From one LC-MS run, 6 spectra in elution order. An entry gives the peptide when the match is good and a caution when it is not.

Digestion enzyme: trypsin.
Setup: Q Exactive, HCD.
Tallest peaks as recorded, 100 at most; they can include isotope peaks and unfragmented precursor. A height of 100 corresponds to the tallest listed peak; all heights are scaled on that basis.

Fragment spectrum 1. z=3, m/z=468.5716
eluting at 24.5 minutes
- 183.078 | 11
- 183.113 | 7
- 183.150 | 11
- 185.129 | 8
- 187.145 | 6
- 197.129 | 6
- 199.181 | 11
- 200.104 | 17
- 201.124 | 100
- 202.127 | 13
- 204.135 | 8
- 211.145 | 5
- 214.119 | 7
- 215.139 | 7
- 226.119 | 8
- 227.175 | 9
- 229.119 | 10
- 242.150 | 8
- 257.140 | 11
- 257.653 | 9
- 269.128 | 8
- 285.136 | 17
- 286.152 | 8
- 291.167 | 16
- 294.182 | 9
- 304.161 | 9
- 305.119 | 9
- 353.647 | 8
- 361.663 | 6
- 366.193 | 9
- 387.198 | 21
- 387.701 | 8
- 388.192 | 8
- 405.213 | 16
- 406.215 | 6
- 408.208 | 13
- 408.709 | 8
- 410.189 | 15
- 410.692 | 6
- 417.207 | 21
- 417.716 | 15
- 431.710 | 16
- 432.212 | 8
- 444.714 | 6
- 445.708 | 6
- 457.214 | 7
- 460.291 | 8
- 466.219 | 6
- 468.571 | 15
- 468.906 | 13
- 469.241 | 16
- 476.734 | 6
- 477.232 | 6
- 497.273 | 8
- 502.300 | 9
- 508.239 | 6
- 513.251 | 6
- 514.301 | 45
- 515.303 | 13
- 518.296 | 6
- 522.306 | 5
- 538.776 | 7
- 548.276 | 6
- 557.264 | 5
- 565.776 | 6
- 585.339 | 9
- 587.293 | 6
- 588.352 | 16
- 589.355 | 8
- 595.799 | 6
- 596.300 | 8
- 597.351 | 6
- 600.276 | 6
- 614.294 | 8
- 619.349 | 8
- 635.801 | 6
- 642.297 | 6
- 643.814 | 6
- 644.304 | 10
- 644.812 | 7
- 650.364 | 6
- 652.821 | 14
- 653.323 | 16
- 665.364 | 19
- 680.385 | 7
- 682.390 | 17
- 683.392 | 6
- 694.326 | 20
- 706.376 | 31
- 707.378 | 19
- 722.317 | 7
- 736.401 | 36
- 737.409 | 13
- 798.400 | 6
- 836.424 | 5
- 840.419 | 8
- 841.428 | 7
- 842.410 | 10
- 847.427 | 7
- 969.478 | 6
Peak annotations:
304.161 → y2 +ER
514.301 → y4 +PI
257.653 → y4 2+
585.339 → y5 +A
682.390 → y6 +P
538.776 → y9 2+ +KD(+37.95)L
595.799 → y10 2+ +N
652.821 → y11 2+ +N
214.119 → b2 +VN
305.119 → b5 2+ +NKD(+37.95)
722.317 → b6 +L
361.663 → b6 2+
410.189 → b7 2+ +P
445.708 → b8 2+ +A
286.152 → y2-H2O
497.273 → y4-NH3
665.364 → y6-NH3
466.219 → y8-NH3 2+
643.814 → y11-H2O 2+
644.304 → y11-NH3 2+
694.326 → a6
468.571 → precursor 3+
410.692 → b7 2+ iso1
468.906 → precursor 3+ iso1
469.241 → precursor 3+ iso2
515.303 → y4 iso1
596.300 → y10 2+ iso1
653.323 → y11 2+ iso1
683.392 → y6 iso1
Best candidate: VNNKDLPAPIER + a calcium ion in place of two protons (+37.947 Da) (site open), probability 90%

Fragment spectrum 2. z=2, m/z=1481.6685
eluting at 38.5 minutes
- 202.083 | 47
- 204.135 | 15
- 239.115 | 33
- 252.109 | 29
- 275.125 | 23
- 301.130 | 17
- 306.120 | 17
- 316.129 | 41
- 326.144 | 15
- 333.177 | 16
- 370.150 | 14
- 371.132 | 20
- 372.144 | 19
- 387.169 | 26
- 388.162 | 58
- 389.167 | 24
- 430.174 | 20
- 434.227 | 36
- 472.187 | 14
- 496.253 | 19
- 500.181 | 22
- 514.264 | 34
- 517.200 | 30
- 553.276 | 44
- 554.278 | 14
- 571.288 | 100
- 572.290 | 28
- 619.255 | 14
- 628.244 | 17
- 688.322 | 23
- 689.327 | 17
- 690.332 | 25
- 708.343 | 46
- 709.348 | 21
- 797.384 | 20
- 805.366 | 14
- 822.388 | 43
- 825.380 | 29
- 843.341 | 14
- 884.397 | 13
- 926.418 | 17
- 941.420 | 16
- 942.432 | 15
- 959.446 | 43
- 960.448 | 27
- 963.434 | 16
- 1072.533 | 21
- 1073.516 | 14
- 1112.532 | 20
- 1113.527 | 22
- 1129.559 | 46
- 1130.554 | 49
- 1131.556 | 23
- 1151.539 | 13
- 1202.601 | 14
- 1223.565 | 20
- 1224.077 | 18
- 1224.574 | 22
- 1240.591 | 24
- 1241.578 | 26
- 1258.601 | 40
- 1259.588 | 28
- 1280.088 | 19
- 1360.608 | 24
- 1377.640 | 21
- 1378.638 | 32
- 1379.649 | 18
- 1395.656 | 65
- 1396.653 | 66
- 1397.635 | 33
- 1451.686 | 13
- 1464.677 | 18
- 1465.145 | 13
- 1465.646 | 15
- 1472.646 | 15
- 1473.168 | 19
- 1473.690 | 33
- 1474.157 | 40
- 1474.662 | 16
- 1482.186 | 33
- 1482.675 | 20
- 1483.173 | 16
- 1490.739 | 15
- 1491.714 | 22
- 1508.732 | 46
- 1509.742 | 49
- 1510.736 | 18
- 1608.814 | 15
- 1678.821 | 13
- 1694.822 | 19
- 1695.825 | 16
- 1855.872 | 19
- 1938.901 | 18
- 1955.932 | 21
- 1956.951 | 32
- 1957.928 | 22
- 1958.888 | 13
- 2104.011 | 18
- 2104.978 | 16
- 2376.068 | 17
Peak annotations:
204.135 → y1 +K(+57.02)
333.177 → y2 +E
434.227 → y3 +T
571.288 → y4 +H
708.343 → y5 +H
822.388 → y6 +N
959.446 → y7 +H
1072.533 → y8 +L
1129.559 → y9 +G
1258.601 → y10 +E
1395.656 → y11 +H
1508.732 → y12 +L
1694.822 → y14 +SV
1955.932 → y16 +TC(+57.02)
1223.565 → y21 2+
202.083 → b2 +SN
388.162 → b3 +W
517.200 → b4 +E
553.276 → y4-H2O
690.332 → y5-H2O
805.366 → y6-NH3
1112.532 → y9-NH3
1240.591 → y10-H2O
1241.578 → y10-NH3
1377.640 → y11-H2O
1378.638 → y11-NH3
1490.739 → y12-H2O
1491.714 → y12-NH3
1938.901 → y16-NH3
370.150 → b3-H2O
371.132 → b3-NH3
500.181 → b4-NH3
628.244 → b6-NH3
843.341 → b8-NH3
1472.646 → precursor-H2O 2+
1473.168 → precursor-NH3 2+
239.115 → int HT
252.109 → int HN
275.125 → int HH
301.130 → int NW
316.129 → int WE
387.169 → int WEA
389.167 → int HNH
430.174 → int NWE
554.278 → y4-H2O iso1
572.290 → y4 iso1
709.348 → y5 iso1
960.448 → y7 iso1
1113.527 → y9-NH3 iso1
1130.554 → y9 iso1
1131.556 → y9 iso2
1224.077 → y21 2+ iso1
1224.574 → y21 2+ iso2
1379.649 → y11-NH3 iso1
1396.653 → y11 iso1
1509.742 → y12 iso1
1510.736 → y12 iso2
1695.825 → y14 iso1
1956.951 → y16 iso1
Best candidate: SNWEAGNTFTC(+57.02)SVLHEGLHNHHTEK(+57.02), probability 65% or SNWEAGNTFTC(+57.02)SVLHEGLHNHHTE(+57.02)K, probability 10%
Positional isomers that this scan does not fully resolve.

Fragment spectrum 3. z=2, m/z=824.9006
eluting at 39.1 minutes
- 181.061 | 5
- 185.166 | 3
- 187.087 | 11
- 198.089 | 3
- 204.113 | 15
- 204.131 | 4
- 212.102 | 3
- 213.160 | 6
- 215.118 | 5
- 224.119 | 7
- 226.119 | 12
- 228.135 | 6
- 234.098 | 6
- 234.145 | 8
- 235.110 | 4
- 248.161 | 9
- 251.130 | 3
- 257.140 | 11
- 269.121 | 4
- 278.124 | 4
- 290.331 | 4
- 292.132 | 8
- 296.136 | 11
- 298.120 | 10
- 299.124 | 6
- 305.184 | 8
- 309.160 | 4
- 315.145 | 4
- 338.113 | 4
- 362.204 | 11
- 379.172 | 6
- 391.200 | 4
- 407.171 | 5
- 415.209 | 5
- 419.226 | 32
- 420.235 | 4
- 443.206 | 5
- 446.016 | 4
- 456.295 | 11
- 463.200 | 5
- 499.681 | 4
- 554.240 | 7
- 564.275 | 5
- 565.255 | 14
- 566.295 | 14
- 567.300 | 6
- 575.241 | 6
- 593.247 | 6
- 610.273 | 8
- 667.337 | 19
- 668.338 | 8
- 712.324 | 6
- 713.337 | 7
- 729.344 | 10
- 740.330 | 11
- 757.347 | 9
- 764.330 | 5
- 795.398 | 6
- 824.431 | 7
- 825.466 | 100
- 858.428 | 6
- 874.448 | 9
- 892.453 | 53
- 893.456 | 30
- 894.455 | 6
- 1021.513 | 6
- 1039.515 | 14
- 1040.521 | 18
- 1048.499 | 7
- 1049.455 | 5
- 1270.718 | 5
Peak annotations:
248.161 → y2 +TK
305.184 → y3 +G
362.204 → y4 +G
419.226 → y5 +G
566.295 → y6 +F
667.337 → y7 +T
795.398 → y8 +Q
892.453 → y9 +P
1039.515 → y10 +F
315.145 → b2 +WQ
610.273 → b5 +GTH
757.347 → b6 +F
874.448 → y9-H2O
1021.513 → y10-H2O
298.120 → b2-NH3
593.247 → b5-NH3
740.330 → b6-NH3
729.344 → a6
226.119 → int PQ
278.124 → int GTH-H2O
296.136 → int GTH
443.206 → int GTHF
567.300 → y6 iso1
668.338 → y7 iso1
893.456 → y9 iso1
894.455 → y9 iso2
1040.521 → y10 iso1
Best candidate: WQGTHFPQTFGGGTK, probability 99%
Modified residues: none | Residues the ladder does not order: W1-Q2, G3-H5, T14-K15

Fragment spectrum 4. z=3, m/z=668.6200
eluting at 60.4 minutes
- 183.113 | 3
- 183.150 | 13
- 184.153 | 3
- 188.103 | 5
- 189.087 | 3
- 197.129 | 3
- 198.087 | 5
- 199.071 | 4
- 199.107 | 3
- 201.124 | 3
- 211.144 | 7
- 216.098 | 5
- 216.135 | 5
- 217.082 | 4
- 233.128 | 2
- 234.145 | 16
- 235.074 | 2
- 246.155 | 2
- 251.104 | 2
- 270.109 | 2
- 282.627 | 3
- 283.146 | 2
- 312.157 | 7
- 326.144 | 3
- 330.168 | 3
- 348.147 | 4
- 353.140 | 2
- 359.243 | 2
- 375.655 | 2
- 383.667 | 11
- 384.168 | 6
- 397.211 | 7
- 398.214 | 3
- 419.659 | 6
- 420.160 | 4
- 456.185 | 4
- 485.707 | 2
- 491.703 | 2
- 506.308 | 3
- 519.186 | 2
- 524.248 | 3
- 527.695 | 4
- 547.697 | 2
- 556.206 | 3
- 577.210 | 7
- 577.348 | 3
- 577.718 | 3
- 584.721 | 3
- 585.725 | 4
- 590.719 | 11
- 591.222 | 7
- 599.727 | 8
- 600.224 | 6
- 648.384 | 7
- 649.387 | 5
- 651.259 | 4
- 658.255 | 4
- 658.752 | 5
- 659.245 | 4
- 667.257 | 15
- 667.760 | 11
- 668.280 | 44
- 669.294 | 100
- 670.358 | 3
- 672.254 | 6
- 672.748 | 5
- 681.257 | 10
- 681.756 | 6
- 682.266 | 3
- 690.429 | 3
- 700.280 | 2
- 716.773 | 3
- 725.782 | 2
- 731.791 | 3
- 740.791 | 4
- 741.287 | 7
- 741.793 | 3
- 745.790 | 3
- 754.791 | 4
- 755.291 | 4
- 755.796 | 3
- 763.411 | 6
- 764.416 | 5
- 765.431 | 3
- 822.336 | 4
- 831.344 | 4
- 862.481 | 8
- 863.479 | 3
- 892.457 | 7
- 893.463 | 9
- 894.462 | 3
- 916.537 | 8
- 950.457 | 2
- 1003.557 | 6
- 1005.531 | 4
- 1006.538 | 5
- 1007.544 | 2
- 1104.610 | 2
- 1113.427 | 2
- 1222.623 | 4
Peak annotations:
234.145 → y2 +SK
397.211 → y3 +Y
199.107 → y3 2+
950.457 → y8
725.782 → y12 2+
216.098 → b2 +NT
216.135 → y2-H2O
651.259 → y11-H2O 2+
716.773 → y12-H2O 2+
822.336 → y14-NH3 2+
198.087 → b2-H2O
199.071 → b2-NH3
326.144 → b3-H2O
188.103 → a2
398.214 → y3 iso1
Best candidate: NTQPIMDTDGSYFVYSK with a calcium ion in place of two protons (+37.947 Da); the site is not settled, probability 40%

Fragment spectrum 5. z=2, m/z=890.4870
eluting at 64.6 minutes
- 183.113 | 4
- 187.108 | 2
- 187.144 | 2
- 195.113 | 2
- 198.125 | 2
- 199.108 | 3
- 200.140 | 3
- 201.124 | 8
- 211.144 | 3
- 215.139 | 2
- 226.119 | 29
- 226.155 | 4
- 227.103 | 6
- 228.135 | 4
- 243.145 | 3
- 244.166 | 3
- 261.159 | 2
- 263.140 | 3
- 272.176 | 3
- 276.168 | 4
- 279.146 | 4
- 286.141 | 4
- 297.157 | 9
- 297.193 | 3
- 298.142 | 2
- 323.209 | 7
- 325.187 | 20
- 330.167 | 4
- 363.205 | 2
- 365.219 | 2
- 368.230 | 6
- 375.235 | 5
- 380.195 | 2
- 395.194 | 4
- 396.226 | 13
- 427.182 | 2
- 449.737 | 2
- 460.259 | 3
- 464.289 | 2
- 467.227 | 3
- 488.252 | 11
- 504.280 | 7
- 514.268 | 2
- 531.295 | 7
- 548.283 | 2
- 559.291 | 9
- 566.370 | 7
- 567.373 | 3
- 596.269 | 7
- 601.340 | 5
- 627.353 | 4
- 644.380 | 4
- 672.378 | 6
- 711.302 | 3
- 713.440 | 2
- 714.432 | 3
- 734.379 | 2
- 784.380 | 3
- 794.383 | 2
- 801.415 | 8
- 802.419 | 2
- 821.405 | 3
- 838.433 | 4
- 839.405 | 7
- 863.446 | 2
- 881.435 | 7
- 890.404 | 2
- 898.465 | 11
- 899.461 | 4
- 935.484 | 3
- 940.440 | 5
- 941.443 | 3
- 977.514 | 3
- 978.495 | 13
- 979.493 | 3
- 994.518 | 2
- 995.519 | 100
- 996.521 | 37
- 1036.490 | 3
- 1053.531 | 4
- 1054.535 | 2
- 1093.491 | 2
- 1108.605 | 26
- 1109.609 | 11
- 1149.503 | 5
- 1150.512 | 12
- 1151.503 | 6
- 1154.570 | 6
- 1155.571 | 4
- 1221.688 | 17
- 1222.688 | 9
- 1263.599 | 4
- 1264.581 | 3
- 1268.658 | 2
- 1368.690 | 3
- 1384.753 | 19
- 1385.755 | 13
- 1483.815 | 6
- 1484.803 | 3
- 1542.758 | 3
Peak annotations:
375.235 → y3 +LSR
504.280 → y4 +Q(+0.98)
801.415 → y7 +PAE
898.465 → y8 +P
449.737 → y8 2+
995.519 → y9 +P
1108.605 → y10 +L
1221.688 → y11 +I
1384.753 → y12 +Y
1483.815 → y13 +V
297.157 → b3 +APQ
396.226 → b4 +V
559.291 → b5 +Y
672.378 → b6 +I
784.380 → y7-NH3
881.435 → y8-NH3
977.514 → y9-H2O
978.495 → y9-NH3
279.146 → b3-H2O
368.230 → a4
531.295 → a5
644.380 → a6
183.113 → int LS-H2O
195.113 → int PP
198.125 → int PQ-CO
200.140 → int QV-CO
201.124 → int LS
211.144 → int LP
226.119 → int PQ
228.135 → int QV
263.140 → int VY
298.142 → int PAE
325.187 → int PQV
330.167 → int Q(+0.98)LS
363.205 → int PPPA
395.194 → int PPAE
427.182 → int PAEQ(+0.98)
488.252 → int PQVY
601.340 → int PQVYI
802.419 → y7 iso1
899.461 → y8 iso1
979.493 → y9-NH3 iso1
996.521 → y9 iso1
1109.609 → y10 iso1
1222.688 → y11 iso1
1385.755 → y12 iso1
Best candidate: APQVYILPPPAEQ(+0.98)LSR, probability 90%
Modified residues: deamidation on Q13 | Residues the ladder does not order: A1-Q3, P10-E12, L14-R16

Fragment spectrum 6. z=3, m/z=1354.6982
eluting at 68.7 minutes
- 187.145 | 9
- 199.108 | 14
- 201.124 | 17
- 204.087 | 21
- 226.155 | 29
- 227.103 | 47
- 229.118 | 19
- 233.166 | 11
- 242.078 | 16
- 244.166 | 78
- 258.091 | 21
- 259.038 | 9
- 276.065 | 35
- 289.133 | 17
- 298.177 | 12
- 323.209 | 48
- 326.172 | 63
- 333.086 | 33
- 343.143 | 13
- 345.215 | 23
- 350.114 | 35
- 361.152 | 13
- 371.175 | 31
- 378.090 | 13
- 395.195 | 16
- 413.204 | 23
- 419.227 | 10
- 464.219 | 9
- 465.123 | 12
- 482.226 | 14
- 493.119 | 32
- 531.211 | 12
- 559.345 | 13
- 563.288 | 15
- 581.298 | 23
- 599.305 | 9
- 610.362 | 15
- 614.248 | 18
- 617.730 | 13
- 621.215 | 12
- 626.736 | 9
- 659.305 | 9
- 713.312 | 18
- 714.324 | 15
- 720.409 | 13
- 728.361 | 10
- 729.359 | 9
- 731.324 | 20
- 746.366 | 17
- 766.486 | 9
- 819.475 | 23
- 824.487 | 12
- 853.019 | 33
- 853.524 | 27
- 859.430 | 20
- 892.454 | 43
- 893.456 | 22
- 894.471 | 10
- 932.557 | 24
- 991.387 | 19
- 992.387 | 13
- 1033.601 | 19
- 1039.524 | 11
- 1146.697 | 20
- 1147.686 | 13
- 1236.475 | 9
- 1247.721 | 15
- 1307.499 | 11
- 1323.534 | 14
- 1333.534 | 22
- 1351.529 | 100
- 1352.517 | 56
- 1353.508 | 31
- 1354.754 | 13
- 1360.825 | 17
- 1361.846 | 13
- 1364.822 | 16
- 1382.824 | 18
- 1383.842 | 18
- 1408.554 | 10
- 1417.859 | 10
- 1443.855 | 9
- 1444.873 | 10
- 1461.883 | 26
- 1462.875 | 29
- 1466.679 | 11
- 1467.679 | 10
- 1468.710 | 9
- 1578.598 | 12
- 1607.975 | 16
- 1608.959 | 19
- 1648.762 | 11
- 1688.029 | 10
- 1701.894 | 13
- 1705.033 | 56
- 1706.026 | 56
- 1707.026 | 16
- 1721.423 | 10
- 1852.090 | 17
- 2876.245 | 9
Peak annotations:
244.166 → y2 +PK
345.215 → y3 +T
559.345 → y5 +TL
1608.959 → y14
1721.423 → y30 2+
276.065 → b2 +DC(+57.02)
333.086 → b3 +G
493.119 → b4 +C(+57.02)
621.215 → b5 +K
991.387 → b8 +PC(+57.02)I
626.736 → b10 2+ +C(+57.02)T
1351.529 → b11 +V
226.155 → y2-H2O
1688.029 → y15-H2O
617.730 → b10-H2O 2+
1333.534 → b11-H2O
465.123 → a4
1323.534 → a11
298.177 → int TVP
323.209 → int PPK
326.172 → int VPE
343.143 → int C(+57.02)TV-H2O
361.152 → int C(+57.02)TV
371.175 → int PC(+57.02)I
378.090 → int C(+57.02)GC(+57.02)
413.204 → int PEVS
531.211 → int PC(+57.02)IC(+57.02)
599.305 → int PEVSSV
731.324 → int PC(+57.02)IC(+57.02)TV
992.387 → b8 iso1
Best candidate: DC(+57.02)GC(+57.02)KPC(+57.02)IC(+57.02)TVPEVSSVFIFPPKPK(+58.01)DVLTITLTPK, probability 20% or DC(+57.02)GC(+57.02)KPC(+57.02)IC(+57.02)TVPEVSSVFIFPPK(+58.01)PKDVLTITLTPK, probability 15%
Positional isomers that this scan does not fully resolve.